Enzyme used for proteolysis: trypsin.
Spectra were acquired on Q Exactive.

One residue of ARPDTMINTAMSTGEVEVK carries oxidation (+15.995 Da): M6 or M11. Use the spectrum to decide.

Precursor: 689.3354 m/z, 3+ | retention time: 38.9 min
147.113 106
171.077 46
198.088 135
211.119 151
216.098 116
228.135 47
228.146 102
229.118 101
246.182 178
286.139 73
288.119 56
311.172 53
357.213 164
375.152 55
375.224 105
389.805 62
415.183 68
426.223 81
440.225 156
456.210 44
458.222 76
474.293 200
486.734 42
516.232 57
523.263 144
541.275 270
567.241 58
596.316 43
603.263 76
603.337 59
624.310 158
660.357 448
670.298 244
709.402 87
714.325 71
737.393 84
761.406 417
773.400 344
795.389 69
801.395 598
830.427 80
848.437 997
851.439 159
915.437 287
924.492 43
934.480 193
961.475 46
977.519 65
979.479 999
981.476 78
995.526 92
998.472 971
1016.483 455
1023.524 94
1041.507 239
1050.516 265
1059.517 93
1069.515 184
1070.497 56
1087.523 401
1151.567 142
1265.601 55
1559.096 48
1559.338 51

M6 accounts for b7 at 801.395, y9 at 979.479 and b9 at 1016.483, which M11 cannot do. The residue carrying it is M6: ARPDTM(+15.99)INTAMSTGEVEVK.

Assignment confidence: 99%
Fragment matches:
y1: 147.113
internal-NT-H2O: 198.088
b2-NH3: 211.119
internal-NT: 216.098
internal-IN: 228.135
b2: 228.146
internal-EV: 229.118
y2: 246.182
internal-GEV: 286.139
internal-TGE: 288.119
y3-H2O: 357.213
internal-STGE: 375.152
y3: 375.224
internal-GEVE: 415.183
b4: 440.225
b8++: 458.222
y4: 474.293
b5-H2O: 523.263
b5: 541.275
y5: 603.337
b6-CH4SO: 624.310
y6: 660.357
b6-H2O: 670.298
b7-CH4SO: 737.393
y7: 761.406
a7: 773.400
b7: 801.395
y8-H2O: 830.427
y8: 848.437
b8-CH4SO: 851.439
b8: 915.437
y9-H2O: 961.475
y9: 979.479
b9-H2O: 998.472
b9: 1016.483
b10-CH4SO: 1023.524
y10: 1050.516
b10-H2O: 1069.515
b10-NH3: 1070.497
b10: 1087.523
y11: 1151.567
y12: 1265.601